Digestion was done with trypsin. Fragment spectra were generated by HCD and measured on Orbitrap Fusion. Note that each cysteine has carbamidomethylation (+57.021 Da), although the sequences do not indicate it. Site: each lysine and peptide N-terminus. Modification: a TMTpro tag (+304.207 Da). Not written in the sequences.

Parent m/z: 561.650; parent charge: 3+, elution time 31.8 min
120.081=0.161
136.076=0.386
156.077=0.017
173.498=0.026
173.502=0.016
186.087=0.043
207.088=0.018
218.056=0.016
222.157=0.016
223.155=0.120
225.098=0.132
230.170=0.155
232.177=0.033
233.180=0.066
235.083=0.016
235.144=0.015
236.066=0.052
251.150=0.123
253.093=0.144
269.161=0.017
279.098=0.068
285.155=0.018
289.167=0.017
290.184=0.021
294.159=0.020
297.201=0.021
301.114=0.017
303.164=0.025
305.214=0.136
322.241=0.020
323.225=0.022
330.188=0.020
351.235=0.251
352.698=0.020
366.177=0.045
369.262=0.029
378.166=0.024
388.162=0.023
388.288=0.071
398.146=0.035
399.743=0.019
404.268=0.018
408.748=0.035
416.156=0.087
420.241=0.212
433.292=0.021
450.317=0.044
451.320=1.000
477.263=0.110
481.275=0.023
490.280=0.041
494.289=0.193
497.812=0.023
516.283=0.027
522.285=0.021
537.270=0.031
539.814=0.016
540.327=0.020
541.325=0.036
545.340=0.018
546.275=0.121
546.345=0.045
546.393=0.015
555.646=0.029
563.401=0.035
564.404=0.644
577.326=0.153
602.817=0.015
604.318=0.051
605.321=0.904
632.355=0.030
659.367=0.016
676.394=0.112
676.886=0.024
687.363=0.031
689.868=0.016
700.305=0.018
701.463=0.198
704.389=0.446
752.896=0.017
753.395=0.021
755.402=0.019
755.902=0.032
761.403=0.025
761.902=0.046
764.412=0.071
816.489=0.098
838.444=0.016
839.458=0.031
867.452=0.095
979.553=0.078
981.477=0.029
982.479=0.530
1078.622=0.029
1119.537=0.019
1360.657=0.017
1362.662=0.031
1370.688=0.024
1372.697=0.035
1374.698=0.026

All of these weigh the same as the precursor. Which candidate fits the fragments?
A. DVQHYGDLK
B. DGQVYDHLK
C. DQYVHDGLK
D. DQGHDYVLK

Choose B, DGQVYDHLK. b and y ions with a match: 5 for A, 18 for B, 5 for C and 8 for D.

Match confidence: near certain
Annotation:
| m/z | ion |
|---|---|
| 451.320 | y1+ |
| 564.404 | y2+ |
| 701.463 | y3+ |
| 351.235 | y3++ |
| 816.489 | y4+ |
| 408.748 | y4++ |
| 979.553 | y5+ |
| 490.280 | y5++ |
| 1078.622 | y6+ |
| 539.814 | y6++ |
| 632.355 | y8++ |
| 420.241 | b1+ |
| 477.263 | b2+ |
| 605.321 | b3+ |
| 704.389 | b4+ |
| 867.452 | b5+ |
| 982.479 | b6+ |
| 1119.537 | b7+ |
| 546.393 | y2-H2O+ |
| 399.743 | y4-H2O++ |
| 481.275 | y5-H2O++ |
| 687.363 | b4-NH3+ |
| 577.326 | a3+ |
| 676.394 | a4+ |
| 839.458 | a5+ |
| 555.646 | p-H2O+++ |
| 186.087 | int GQ |
| 223.155 | int HL-CO |
| 225.098 | int DH-CO |
| 251.150 | int HL |
| 253.093 | int DH |
| 279.098 | int YD |
| 285.155 | int GQV |
| 366.177 | int DHL |
| 378.166 | int VYD |
| 416.156 | int YDH |
| 136.076 | Imm-Y |
| 305.214 | intact tag |